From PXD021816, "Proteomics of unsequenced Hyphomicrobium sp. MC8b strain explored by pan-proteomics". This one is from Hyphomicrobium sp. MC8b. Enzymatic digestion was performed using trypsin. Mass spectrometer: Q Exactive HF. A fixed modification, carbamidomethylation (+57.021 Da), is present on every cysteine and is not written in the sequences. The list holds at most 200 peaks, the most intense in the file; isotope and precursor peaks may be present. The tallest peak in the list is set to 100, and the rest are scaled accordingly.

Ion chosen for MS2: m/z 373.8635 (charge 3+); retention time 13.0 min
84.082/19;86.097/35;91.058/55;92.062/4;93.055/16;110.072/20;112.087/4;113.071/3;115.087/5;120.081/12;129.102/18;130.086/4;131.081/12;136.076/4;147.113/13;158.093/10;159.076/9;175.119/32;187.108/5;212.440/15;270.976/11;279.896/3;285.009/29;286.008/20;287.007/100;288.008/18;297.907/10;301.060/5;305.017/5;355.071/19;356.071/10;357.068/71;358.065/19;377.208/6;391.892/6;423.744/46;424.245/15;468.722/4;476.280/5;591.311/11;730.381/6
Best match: ASDVRDTSLR
Confidence: 99%
Elemental formula: C44H78N16O18
Calculated mass: 1118.5680 Da
Mass error: +0.6 ppm
Backbone bonds with an ion: 5 of 9
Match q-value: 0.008
Order not fixed by the main ion series: A1-S2, V4-R5, T7-L9
Fragment matches: y7++ (423.744), imm L/I (86.097), y1 (175.119), y7++ iso1 (424.245), a2 (131.081), y5 (591.311), y1-NH3 (158.093), b2 (159.076), y6-NH3 (730.381), y4 (476.280), imm R-NH3 (112.087)